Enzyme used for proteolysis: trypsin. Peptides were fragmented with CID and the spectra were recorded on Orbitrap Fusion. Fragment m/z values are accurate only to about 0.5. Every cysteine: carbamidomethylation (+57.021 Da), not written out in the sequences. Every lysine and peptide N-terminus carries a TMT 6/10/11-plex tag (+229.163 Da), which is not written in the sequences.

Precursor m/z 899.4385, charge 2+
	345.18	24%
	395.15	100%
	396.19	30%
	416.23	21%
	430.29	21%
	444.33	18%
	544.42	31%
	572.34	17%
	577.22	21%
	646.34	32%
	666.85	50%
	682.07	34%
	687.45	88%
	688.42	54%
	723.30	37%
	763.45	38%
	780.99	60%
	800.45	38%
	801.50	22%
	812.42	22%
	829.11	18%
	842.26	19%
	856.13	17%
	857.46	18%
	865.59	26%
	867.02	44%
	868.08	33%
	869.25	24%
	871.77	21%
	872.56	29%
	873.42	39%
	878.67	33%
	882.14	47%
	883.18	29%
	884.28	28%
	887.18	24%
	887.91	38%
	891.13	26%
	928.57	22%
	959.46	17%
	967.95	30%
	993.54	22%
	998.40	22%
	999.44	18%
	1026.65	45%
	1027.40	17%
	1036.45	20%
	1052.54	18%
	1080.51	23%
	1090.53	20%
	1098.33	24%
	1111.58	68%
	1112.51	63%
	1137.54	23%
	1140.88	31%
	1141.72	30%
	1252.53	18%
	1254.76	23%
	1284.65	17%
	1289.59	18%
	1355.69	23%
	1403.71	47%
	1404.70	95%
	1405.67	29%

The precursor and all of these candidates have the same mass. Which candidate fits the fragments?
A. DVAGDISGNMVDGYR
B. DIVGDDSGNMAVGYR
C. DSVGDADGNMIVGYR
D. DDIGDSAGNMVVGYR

(A)

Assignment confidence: almost certain, 98%
Matched peaks: {"y3": 395.15, "y9": 998.40, "y10": 1111.58, "b1": 345.18, "b2": 444.33, "b4": 572.34, "b5": 687.45, "b6": 800.45, "b12": 1403.71, "a2": 416.23, "a4": 544.42, "y3 M+1": 396.19, "b6 M+1": 801.50}